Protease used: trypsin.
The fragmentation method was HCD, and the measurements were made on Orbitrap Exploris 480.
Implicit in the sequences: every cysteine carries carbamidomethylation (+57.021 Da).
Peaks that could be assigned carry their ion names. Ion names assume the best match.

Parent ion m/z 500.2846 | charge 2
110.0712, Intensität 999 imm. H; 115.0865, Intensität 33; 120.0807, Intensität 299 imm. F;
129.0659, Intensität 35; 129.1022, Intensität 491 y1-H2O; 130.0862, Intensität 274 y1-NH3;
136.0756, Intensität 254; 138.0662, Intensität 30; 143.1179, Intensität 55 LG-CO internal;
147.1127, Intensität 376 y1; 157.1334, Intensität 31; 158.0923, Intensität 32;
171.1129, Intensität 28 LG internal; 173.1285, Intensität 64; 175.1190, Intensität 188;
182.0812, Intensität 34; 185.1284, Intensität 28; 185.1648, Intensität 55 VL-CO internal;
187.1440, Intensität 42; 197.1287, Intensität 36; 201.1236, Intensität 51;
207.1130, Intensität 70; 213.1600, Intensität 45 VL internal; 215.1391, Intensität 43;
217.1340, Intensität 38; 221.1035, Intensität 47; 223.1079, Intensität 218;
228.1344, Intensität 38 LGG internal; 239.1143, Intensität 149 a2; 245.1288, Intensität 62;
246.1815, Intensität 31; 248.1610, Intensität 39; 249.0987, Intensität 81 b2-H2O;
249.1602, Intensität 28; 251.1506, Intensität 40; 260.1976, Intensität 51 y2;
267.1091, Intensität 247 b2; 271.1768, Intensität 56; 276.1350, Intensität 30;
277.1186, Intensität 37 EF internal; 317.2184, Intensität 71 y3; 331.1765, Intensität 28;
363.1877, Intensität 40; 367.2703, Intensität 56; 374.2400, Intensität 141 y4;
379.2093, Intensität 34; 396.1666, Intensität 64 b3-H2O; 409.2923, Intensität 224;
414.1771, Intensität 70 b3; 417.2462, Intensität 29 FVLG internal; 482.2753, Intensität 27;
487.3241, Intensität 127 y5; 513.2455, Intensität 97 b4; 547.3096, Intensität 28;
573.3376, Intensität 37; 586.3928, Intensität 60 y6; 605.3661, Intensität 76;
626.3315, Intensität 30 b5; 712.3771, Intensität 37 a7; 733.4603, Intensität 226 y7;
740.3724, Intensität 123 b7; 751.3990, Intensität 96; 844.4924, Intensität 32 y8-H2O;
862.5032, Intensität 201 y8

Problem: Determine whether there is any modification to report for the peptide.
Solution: No reportable modification.

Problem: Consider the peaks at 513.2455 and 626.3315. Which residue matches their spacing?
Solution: With a residue mass of 113.0841, leucine or isoleucine (L/I) matches the gap of 113.0860.

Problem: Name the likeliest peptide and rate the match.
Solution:
- HEFVLGGLK | almost certain